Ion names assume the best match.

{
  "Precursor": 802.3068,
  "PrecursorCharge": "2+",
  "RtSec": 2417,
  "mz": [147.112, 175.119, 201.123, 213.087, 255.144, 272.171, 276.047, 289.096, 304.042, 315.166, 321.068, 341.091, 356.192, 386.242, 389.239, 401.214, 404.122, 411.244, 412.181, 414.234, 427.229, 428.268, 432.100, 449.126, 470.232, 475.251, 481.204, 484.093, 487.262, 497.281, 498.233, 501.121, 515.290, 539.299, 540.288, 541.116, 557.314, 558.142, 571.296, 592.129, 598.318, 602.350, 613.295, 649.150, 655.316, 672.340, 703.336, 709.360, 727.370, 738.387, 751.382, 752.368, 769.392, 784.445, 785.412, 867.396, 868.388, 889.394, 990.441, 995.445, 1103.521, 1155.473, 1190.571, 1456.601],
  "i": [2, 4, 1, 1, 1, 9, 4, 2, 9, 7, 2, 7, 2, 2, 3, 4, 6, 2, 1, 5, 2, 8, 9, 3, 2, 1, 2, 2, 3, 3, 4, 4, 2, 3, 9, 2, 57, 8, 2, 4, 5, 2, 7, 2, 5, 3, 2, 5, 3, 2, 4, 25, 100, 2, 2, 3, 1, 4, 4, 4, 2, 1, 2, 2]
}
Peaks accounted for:
mz,ion
175.12,y(1)
272.17,y(2)
428.27,y(3)
557.31,y(4)
672.34,y(5)
769.39,y(6)
321.07,b(2)
432.10,b(3)
592.13,b(4)
649.15,b(5)
255.14,y(2)-NH3
411.24,y(3)-NH3
539.30,y(4)-H2O
540.29,y(4)-NH3
655.32,y(5)-NH3
751.38,y(6)-H2O
752.37,y(6)-NH3
867.40,y(7)-NH3
995.45,y(9)-NH3
498.23,y(9)-NH3++
1155.47,y(10)-NH3
213.09,int. DP
289.10,int. C[+57.0215]GA
404.12,int. C[+57.0215]GAD
Possible peptides:
#1 C[+57.0215]C[+57.0215]Q[-17.0265]C[+57.0215]GADPDERPR, 60%
#2 other, 40%
Neutral mass: 1602.599 Da

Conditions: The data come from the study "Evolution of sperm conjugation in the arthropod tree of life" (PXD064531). Experimental condition: organism: Cuerna striata; material: spermatostyles (pooled from several males); extract: SDS-PAGE gel slice, in-gel tryptic digest; fraction: gel slice 3. The peptides come from proteins digested with trypsin. The instrument in this experiment was Orbitrap Fusion Lumos.